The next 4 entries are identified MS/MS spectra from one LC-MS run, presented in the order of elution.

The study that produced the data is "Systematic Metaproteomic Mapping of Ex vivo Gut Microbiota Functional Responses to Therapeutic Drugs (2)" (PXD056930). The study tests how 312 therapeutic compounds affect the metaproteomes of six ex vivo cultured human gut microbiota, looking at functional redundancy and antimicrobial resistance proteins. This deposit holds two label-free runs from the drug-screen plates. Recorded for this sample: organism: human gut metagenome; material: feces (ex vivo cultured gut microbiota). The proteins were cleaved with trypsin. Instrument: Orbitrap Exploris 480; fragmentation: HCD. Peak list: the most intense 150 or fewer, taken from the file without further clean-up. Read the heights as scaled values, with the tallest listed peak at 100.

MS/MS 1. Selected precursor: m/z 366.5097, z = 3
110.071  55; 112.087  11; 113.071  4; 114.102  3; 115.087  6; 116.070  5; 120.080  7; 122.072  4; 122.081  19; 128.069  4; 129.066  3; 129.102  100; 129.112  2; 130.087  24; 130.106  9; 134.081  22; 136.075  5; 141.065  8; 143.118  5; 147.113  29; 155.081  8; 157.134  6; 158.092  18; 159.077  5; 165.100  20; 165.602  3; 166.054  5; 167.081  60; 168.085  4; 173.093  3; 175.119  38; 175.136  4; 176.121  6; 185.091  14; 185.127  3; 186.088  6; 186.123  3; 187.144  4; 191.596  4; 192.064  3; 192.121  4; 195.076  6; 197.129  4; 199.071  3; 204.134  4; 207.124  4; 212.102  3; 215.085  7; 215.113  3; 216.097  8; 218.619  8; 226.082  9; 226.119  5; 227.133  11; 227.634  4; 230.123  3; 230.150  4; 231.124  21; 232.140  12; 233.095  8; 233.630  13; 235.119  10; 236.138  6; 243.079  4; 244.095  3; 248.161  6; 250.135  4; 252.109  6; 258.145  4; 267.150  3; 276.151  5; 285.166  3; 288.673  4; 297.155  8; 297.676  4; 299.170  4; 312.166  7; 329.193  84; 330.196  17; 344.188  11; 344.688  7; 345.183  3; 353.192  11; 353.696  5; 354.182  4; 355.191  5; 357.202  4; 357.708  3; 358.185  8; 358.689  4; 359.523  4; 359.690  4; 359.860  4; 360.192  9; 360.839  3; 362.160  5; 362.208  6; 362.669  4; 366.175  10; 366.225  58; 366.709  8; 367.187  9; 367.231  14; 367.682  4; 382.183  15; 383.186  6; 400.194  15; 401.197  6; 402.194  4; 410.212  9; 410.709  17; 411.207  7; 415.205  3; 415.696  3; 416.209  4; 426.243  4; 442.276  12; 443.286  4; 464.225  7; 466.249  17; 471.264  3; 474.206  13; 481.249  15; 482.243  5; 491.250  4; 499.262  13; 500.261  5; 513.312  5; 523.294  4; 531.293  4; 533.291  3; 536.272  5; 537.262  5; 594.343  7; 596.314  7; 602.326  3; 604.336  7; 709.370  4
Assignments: {"175.119": "y1+ +R", "232.140": "y2+ +G", "329.193": "y3+ +P", "165.100": "y3++", "466.249": "y4+ +H", "233.630": "y4++", "594.343": "y5+ +K", "297.676": "y5++", "709.370": "y6+ +D", "355.191": "y6++", "158.092": "y1-NH3+", "215.113": "y2-NH3+", "312.166": "y3-NH3+", "410.212": "y7-H2O++", "410.709": "y7-NH3++", "243.079": "b2-H2O+", "233.095": "a2+", "360.839": "parent-NH3+++", "110.071": "immonium H", "112.087": "immonium R-NH3", "129.112": "immonium R", "165.602": "y3++ iso1", "176.121": "y1+ iso1", "330.196": "y3+ iso1", "411.207": "y7-NH3++ iso1"}
Rank 1: EMQDKHPGR
Assignment confidence: 0.99
PTMs: none
Calculated mass: 1096.5084 Da
Bonds covered: 6 of 8
Observed mass: 1096.507 Da

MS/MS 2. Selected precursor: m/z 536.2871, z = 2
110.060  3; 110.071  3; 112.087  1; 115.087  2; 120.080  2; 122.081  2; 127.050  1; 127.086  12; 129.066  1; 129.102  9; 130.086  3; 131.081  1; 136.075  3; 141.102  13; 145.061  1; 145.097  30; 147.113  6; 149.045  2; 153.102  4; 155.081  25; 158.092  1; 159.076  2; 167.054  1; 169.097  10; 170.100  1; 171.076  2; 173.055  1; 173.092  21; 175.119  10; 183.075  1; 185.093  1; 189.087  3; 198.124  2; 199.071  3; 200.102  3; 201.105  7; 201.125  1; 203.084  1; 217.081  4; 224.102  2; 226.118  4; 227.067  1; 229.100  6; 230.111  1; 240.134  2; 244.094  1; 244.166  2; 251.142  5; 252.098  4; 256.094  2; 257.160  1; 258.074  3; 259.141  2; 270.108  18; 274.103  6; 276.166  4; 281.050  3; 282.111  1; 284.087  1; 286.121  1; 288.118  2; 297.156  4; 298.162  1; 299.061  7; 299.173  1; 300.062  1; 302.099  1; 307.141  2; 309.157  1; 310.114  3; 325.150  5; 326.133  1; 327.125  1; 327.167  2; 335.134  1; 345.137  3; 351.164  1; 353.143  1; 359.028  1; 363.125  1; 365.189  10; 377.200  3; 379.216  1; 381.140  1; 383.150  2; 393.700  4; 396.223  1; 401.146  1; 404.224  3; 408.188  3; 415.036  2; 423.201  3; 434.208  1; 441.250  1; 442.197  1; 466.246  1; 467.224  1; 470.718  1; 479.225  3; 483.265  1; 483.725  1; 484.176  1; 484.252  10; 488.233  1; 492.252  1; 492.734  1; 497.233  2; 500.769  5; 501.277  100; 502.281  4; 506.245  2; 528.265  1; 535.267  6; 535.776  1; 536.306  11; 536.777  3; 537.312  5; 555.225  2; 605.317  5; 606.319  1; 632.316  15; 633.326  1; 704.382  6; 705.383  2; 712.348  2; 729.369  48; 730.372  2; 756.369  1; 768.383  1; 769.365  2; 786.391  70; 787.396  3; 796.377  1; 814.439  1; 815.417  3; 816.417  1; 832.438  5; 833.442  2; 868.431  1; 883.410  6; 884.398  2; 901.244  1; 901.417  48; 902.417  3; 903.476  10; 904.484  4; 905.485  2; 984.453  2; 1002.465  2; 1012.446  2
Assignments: {"147.113": "y1+ +K", "377.200": "y3+ +TE", "506.245": "y4+ +E", "605.317": "y5+ +V", "704.382": "y6+ +V", "832.438": "y7+ +Q", "903.476": "y8+ +A", "500.769": "y9++ +P", "169.097": "b2+ +AP", "240.134": "b3+ +A", "129.102": "y1-H2O+", "130.086": "y1-NH3+", "488.233": "y4-H2O+", "815.417": "y7-NH3+", "492.252": "y9-NH3++", "351.164": "b4-NH3+", "141.102": "a2+", "170.100": "b2+ iso1", "606.319": "y5+ iso1", "705.383": "y6+ iso1", "816.417": "y7-NH3+ iso1", "833.442": "y7+ iso1", "904.484": "y8+ iso1", "905.485": "y8+ iso2"}
Rank 1: APAQVVETEK
Assignment confidence: 0.90
PTMs: none
Calculated mass: 1070.5608 Da
Bonds covered: 8 of 9
Observed mass: 1070.560 Da
Another precursor seems to contribute: ATDGPMPQTR/2 at m/z 537.26, with b2+ 173.092, y1+ 175.119, y2+ 276.166, b3+ 288.118, b4+ 345.137, y3+ 404.224, y4+ 501.277, y5+ 632.316, y6+ 729.369, y7+ 786.391, y8+ 901.417, y9+ 1002.465

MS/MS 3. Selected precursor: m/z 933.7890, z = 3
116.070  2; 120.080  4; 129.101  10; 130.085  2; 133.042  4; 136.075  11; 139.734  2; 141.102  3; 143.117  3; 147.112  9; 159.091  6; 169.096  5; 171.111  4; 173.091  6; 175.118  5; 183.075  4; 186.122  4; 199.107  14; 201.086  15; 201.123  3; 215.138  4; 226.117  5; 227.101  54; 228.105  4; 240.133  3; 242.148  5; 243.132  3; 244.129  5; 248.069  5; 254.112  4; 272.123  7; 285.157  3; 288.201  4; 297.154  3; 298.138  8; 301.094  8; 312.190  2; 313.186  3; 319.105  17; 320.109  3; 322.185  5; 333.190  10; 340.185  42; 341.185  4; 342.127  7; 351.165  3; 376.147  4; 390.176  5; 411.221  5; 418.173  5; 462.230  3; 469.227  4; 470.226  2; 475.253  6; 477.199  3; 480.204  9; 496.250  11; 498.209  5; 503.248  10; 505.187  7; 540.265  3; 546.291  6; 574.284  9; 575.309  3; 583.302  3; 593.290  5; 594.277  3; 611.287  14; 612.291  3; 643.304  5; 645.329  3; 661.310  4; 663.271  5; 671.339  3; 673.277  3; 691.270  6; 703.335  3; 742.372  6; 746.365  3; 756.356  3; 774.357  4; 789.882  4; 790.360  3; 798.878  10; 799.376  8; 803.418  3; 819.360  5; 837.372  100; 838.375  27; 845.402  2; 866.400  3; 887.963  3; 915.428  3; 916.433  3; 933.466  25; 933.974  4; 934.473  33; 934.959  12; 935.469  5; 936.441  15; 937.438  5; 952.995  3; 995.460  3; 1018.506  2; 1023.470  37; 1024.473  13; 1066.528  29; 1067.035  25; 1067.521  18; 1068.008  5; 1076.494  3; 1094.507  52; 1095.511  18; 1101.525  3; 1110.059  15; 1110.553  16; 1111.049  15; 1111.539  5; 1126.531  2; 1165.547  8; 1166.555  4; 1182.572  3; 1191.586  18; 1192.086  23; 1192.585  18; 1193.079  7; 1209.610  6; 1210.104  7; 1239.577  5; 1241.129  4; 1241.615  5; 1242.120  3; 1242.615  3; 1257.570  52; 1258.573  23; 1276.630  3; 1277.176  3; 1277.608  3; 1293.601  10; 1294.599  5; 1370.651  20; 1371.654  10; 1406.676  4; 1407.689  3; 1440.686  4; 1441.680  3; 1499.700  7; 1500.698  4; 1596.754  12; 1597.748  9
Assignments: {"175.118": "y1+ +R", "288.201": "y2+ +I", "887.963": "y16++", "1066.528": "y19++ +PME", "1110.059": "y20++ +S", "1191.586": "y21++ +Y", "1241.129": "y22++ +V", "1276.630": "y23++ +A", "248.069": "b2+ +C[+57.0215]S", "319.105": "b3+ +A", "418.173": "b4+ +V", "1101.525": "y20-NH3++", "1182.572": "y21-H2O++", "301.094": "b3-H2O+", "133.042": "a1+", "390.176": "a4+", "136.075": "immonium Y", "320.109": "b3+ iso1", "1067.035": "y19++ iso1", "1110.553": "y20++ iso1", "1111.049": "y20++ iso2", "1192.086": "y21++ iso1", "1192.585": "y21++ iso2", "1193.079": "y21++ iso3"}
Rank 1: C[+57.0215]SAVYSPMEVVNPYSTLSGSRPEIR
Assignment confidence: 0.90
PTMs: carbamidomethylation on C1
Calculated mass: 2798.3368 Da
Bonds covered: 8 of 24
Observed mass: 2798.345 Da

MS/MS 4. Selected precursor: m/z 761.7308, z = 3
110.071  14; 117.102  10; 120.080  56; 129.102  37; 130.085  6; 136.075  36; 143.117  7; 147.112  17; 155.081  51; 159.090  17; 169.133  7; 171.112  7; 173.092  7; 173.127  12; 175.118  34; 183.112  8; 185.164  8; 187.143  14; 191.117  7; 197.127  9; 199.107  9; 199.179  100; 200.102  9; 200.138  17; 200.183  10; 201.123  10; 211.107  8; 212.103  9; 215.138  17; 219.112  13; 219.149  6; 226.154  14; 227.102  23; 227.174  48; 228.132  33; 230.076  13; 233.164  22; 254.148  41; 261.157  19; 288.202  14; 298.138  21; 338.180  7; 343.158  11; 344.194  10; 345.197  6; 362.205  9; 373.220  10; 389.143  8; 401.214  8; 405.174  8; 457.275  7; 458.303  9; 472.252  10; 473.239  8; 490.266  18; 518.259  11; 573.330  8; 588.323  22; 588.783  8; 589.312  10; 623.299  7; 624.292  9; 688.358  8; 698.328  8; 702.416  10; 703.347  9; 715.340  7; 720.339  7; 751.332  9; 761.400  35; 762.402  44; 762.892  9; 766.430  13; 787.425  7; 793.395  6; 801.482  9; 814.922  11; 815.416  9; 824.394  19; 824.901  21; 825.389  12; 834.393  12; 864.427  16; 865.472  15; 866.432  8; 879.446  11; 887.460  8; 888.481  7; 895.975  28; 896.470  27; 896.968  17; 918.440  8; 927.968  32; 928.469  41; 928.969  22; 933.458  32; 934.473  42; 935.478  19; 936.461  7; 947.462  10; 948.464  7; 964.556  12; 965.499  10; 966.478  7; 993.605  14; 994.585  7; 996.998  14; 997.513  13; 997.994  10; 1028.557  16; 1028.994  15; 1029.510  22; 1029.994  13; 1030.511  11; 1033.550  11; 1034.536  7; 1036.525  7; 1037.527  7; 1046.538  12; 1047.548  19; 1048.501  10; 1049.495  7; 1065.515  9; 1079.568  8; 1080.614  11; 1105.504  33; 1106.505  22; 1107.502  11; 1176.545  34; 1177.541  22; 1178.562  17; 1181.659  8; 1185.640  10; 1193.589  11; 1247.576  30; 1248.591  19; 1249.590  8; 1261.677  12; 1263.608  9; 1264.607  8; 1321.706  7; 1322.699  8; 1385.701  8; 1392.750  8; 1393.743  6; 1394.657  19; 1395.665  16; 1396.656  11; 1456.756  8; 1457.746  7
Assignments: {"175.118": "y1+ +R", "288.202": "y2+ +L", "766.430": "y6+", "1028.557": "y8+ +YV", "1456.756": "y12+", "814.922": "y14++ +AT", "879.446": "y15++ +E", "927.968": "y16++ +P", "1028.994": "y18++ +SD", "227.174": "b2+ +IL", "964.556": "y8-CH4SO+", "1392.750": "y12-CH4SO+", "895.975": "y16-CH4SO++", "996.998": "y18-CH4SO++", "199.179": "a2+", "298.138": "int PEA", "120.080": "immonium F", "136.075": "immonium Y", "200.183": "a2+ iso1", "815.416": "y14++ iso1", "896.470": "y16-CH4SO++ iso1", "896.968": "y16-CH4SO++ iso2", "928.469": "y16++ iso1", "928.969": "y16++ iso2", "1393.743": "y12-CH4SO+ iso1"}
Rank 1: ILSDPEATANDKYVALM[+15.9949]FLR
Assignment confidence: 0.90
PTMs: oxidation on M17
Calculated mass: 2282.1617 Da
Bonds covered: 9 of 19
Observed mass: 2282.171 Da
Another precursor seems to contribute: VQSGIHGNATQTSIPGVFAAGDVMDHIYR/4 at m/z 761.13, with b2+ 228.132, y2+ 338.180, y4+ 588.323, y5+ 703.347, b8+ 793.395, y6+ 834.393, b9+ 864.427, y7+ 933.458, y9+ 1105.504, y10+ 1176.545, y11+ 1247.576